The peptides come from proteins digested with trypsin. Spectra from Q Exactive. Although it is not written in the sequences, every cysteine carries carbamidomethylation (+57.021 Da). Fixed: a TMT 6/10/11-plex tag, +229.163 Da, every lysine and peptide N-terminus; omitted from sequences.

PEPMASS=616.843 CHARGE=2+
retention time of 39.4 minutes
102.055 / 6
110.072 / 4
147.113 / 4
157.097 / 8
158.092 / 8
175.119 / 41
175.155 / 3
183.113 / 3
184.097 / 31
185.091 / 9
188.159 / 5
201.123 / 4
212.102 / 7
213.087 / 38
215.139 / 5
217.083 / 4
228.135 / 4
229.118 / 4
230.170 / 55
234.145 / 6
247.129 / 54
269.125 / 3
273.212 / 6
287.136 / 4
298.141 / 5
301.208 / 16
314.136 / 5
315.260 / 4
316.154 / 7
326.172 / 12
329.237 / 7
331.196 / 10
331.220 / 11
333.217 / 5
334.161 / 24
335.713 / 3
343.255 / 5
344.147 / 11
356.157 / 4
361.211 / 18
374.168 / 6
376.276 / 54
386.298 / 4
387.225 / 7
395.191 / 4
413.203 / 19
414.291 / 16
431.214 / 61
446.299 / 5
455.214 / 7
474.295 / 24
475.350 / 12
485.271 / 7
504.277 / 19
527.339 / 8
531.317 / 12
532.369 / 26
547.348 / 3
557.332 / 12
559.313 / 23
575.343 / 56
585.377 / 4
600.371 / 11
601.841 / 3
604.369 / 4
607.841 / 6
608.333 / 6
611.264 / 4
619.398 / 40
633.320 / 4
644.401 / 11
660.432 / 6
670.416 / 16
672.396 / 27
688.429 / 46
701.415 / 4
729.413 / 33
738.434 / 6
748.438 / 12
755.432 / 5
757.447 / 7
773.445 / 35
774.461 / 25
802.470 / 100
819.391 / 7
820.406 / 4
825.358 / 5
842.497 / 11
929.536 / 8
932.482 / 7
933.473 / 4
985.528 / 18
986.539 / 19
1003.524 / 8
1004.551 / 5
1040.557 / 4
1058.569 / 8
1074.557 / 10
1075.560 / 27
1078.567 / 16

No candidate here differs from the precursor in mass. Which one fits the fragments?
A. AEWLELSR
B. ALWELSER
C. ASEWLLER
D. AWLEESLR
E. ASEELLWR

Answer: B, ALWELSER.

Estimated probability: 0.99
Ions assigned: 175.119: y1, 504.277: y4, 633.320: y5, 932.482: y7, 301.208: b1, 414.291: b2, 600.371: b3, 729.413: b4, 842.497: b5, 929.536: b6, 1058.569: b7, 158.092: y1-NH3, 287.136: y2-NH3, 374.168: y3-NH3, 1040.557: b7-H2O, 273.212: a1, 386.298: a2, 701.415: a4, 607.841: precursor-H2O++, 608.333: precursor-NH3++, 102.055: immonium E, 230.170: tag ion